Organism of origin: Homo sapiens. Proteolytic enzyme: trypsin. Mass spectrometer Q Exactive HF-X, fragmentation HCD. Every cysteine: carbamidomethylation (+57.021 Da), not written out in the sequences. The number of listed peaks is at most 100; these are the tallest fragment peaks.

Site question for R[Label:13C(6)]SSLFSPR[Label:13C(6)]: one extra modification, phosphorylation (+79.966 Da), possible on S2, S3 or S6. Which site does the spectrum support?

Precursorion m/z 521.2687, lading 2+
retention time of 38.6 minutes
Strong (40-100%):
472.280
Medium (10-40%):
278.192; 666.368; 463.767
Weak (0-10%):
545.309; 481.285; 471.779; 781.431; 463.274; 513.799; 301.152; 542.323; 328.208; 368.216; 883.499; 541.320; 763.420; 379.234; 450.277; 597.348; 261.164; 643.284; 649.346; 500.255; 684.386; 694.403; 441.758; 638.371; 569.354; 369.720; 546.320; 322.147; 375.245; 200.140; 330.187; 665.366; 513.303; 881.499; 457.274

The site is S6, that is, R[Label:13C(6)]SSLFS[Phospho]PR[Label:13C(6)]. ion(s): b4 at 450.277 and b5 at 597.348 | fits: S6 | does not fit: S3. With the modification on S6 there is a fit to b4 at 450.277 and b5 at 597.348; with it on S2 there is not.

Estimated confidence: confident, 99%
Explained peaks: y2-17 (261.16), y2 (278.19), b4 (450.28), p-98(2+) (472.28), a5 (569.35), b5 (597.35), b6-98 (666.37), y6-98 (694.40), b7-98 (763.42), y7-98 (781.43)